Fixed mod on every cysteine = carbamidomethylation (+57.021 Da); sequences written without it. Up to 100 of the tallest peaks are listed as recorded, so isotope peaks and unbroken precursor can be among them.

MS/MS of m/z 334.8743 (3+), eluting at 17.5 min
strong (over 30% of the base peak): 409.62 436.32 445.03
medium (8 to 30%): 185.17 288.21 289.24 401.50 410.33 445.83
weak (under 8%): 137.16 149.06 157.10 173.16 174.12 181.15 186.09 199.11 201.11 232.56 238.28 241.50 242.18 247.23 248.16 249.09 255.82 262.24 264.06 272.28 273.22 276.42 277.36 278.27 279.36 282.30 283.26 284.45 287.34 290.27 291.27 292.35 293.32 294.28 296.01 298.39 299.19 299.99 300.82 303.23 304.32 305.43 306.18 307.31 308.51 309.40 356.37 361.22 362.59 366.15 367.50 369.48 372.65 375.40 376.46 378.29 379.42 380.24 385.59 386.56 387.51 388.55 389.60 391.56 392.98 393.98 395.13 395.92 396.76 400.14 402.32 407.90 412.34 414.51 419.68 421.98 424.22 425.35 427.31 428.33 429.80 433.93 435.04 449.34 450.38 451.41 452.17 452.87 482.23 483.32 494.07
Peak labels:
ion	m/z
y8^2	445.03
y8-H2O^2	436.32
y1 or b2	185.17
y7^2 or b8^2	409.62
Proposed peptide: LASLK[Label:13C(6)15N(2)]PAER[Label:13C(6)15N(4)] (probable)
Molecular formula: C31[13C]12H77N7[15N]6O13 | Calculated monoisotopic mass: 1001.5988 Da | Precursor error: +2.2 ppm | Share of listed intensity explained: 31% | Cleavages seen: 1 of 8 | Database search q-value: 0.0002 | Source protein: Vacuolar protein sorting-associated protein 18 homolog (VPS18, Q9P253) | Position in protein: 477-485 | Precursor neutral mass: 1001.601 Da | Residues whose order the peaks leave open: A2-R9

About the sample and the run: Derived from Homo sapiens. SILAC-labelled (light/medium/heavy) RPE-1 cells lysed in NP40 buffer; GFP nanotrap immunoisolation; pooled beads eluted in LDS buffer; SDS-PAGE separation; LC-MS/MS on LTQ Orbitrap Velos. The sample: strain: RPE-1; material: cell lysate; extract: GFP nanotrap immunoprecipitation; silac channels: GFP (light), GFP-SNX3 (medium), GFP-SNX12 (heavy). Cleaved with trypsin. MS/MS on LTQ Orbitrap Velos, fragmentation by CID. Fragments were measured at unit resolution, so match them within 0.5 m/z.